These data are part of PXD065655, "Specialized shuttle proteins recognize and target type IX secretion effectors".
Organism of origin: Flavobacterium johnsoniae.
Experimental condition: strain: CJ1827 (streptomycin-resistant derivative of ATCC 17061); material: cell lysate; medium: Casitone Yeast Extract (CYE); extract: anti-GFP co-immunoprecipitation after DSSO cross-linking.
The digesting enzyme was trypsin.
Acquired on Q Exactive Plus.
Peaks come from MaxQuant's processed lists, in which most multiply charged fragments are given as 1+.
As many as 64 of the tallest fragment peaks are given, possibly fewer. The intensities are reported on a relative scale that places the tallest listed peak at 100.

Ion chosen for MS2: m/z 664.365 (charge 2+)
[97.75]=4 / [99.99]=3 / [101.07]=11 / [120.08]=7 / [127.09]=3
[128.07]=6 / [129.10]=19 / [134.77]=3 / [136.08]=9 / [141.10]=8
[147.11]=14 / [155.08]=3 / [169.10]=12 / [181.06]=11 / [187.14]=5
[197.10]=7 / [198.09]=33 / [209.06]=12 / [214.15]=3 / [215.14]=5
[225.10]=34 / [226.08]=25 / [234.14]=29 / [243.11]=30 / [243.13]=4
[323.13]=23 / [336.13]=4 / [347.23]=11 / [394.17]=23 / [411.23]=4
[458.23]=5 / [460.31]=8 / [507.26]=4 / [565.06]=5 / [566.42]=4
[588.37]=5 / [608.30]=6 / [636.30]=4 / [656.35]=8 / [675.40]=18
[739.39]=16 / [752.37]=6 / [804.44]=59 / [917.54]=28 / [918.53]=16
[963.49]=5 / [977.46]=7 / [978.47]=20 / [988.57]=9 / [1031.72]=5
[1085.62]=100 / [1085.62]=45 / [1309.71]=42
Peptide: QNPALESQIISK
Estimated probability: 99%
Molecular formula: C57H98N16O20; Theoretical neutral mass: 1326.7143 Da; Cleavages seen: 10 of 11; Taxon: Flavobacterium johnsoniae; Precursor neutral mass: 1326.715 Da; Order not shown by the fragments: Q1-N2
Identified fragments:
  804.44 y7+
  1085.62 y10+
  225.10 b2-H2O+
  243.11 b2+
  234.14 y2+
  917.54 y8+
  226.08 b2-NH3+
  394.17 b4-NH3+
  323.13 b3-NH3+
  129.10 y1-H2O+
  675.40 y6+
  147.11 y1+
  169.10 internal PA
  101.07 a1+
  347.23 y3+
  988.57 y9+
  460.31 y4+
  141.10 internal PA-CO
  588.37 y5+
  963.49 b9-H2O+
  215.14 internal LE-CO
  458.23 internal LESQ
  636.30 b6-NH3+
  507.26 b5-NH3+
  243.13 internal LE
  411.23 internal PALE